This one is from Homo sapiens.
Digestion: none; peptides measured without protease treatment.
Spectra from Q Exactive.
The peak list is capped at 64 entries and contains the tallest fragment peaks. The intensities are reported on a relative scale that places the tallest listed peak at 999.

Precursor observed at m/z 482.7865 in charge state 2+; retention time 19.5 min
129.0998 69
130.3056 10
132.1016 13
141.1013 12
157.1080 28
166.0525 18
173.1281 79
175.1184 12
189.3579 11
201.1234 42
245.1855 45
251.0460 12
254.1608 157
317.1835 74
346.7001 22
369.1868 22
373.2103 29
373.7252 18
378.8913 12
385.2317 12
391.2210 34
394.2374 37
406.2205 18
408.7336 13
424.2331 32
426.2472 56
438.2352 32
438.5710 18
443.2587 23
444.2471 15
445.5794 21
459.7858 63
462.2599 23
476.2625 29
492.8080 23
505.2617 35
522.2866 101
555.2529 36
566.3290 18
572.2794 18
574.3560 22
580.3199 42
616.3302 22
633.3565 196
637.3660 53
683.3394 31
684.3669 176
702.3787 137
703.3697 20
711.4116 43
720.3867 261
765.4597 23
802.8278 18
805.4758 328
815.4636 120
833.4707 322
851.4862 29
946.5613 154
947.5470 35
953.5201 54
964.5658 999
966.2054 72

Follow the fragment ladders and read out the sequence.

The precursor, m/z 482.7865 with charge state 2+, has neutral mass 963.558 Da.

y fragments, read from the C-terminus, starting with one water and one proton (19.018):
y1 132.1016: +113.0838 = L/I
y2 245.1855: +113.0839 = L/I
y? 574.3560: +329.1705 = a stretch of undetermined residues
y? 711.4116: +137.0556 = H
From the last y ion up to MH+: 253.15 = tentatively P + R, order unknown

b series, N-terminal end first, starting from the mass of a proton (1.007):
b2 254.1608: +253.1535 = tentatively P + R, order unknown
b3 391.2210: +137.0602 = H
b? 505.2617: +114.0407 = possibly N, or G + G
b? 633.3565: +128.0948 = K
b? 720.3867: +87.0302 = S
b? 833.4707: +113.0840 = L/I
Remaining mass between the last b ion and MH+ - H2O: 113.08 = L/I

Together the steps give <gap 253.1535>H<gap 114.0407>KSLL, with each open stretch written as its mass. L is written for L/I.

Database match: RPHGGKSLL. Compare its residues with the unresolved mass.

Gap 253.1535 -> RP (253.154)
Gap 114.0407 -> GG (114.043)
Peptide mass: 963.561 Da (calculated).

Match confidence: 0.99
Annotated peaks: precursor (964.5658) | a8 (805.4758) | b8 (833.4707) | b7 (720.3867) | b6 (633.3565) | b2 (254.1608) | b7-18 (702.3787) | b8-18 (815.4636) | b6^2 (317.1835) | y2 (245.1855) | y7 (711.4116) | b5 (505.2617) | b3 (391.2210) | b3-18 (373.2103) | b6-17 (616.3302) | y6 (574.3560) | b7-17 (703.3697) | y1 (132.1016)